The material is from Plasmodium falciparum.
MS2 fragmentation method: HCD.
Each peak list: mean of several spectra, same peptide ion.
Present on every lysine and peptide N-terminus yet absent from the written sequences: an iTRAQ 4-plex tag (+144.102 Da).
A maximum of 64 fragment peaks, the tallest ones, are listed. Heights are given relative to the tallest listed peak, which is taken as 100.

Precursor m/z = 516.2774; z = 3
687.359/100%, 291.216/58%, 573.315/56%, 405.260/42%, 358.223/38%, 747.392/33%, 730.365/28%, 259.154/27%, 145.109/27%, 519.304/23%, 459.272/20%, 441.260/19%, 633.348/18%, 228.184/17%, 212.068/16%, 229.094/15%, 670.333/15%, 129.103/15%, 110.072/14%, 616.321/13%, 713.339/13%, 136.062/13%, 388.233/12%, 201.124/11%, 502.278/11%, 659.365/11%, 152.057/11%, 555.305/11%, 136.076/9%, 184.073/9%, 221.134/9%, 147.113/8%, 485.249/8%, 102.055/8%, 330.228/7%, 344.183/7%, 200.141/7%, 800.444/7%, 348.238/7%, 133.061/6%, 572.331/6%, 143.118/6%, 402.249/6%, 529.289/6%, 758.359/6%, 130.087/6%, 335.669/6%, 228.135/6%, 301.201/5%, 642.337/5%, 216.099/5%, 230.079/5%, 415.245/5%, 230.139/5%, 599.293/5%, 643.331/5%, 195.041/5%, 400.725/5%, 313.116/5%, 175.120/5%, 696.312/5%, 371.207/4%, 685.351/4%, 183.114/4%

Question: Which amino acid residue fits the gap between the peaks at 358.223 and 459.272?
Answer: Observed difference: 101.049. Matching residue: threonine (T). Residue mass: 101.048.

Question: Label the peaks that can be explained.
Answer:
y1 +K 291.216
y2 +N 405.260
y3 +N 519.304
y4 +N 633.348
y5 +N 747.392
b1 +N 259.154
b2 +V 358.223
b3 +T 459.272
b4 +N 573.315
b5 +N 687.359
b6 +I 800.444
y2-17 388.233
y3-17 502.278
y4-17 616.321
y5-17 730.365
b3-18 441.260
b4-18 555.305
b5-17 670.333
a2 330.228
a5 659.365
internal VT-18 183.114
internal NI-28 200.141
internal VT 201.124
internal TN 216.099
internal NI 228.135
internal NN 229.094
cleaved tag 145.109

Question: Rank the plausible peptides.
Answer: {"NVTNNINNNNK": "99%"}

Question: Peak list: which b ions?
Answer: b1, b2, b3, b4, b5 and b6.